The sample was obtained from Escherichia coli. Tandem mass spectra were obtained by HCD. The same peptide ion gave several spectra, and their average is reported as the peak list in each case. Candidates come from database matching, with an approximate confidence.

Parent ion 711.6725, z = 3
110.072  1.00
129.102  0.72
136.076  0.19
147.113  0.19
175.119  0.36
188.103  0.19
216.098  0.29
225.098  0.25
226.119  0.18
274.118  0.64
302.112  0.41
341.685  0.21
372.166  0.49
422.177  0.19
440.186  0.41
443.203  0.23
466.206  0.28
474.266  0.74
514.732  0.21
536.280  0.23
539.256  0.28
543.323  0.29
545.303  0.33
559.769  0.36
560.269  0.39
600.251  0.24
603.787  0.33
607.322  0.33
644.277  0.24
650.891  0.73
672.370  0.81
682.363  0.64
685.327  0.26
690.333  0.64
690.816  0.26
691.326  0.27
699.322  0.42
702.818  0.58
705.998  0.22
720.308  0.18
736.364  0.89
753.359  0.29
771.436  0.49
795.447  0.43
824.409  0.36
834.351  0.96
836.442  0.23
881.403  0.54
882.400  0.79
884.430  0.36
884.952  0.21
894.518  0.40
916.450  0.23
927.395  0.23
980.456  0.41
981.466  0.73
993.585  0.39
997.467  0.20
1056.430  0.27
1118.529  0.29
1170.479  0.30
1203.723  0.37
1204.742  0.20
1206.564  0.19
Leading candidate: DWADRPGEENKVEAITM[Oxidation]R
Match confidence: confident, 99%
Calculated monoisotopic mass: 2131.9957 Da
Matched intensity: 30%
Bond coverage: 9 of 17
From protein: Multidrug efflux pump subunit AcrB (acrB, P31224)
Protein positions: 633-650
Species: Escherichia coli
Order not fixed by the main ion series: D1-W2, A3-R5, P6-E8, K11-V12, I15-M17
Identified fragments: 175.119 y1 +R, 536.280 y4 +ITM[Oxidation], 607.322 y5 +A, 736.364 y6 +E, 916.450 y16 2+, 302.112 b2 +DW, 644.277 b5 +ADR, 927.395 b8 +PGE, 1056.430 b9 +E, 1170.479 b10 +N, 699.322 b12 2+ +KV, 543.323 y5-CH4SO, 672.370 y6-CH4SO, 771.436 y7-CH4SO, 690.816 b12-NH3 2+, 274.118 a2, 690.333 prec-CH4SO 3+, 705.998 prec-NH3 3+, 691.326 b12-NH3 2+ iso1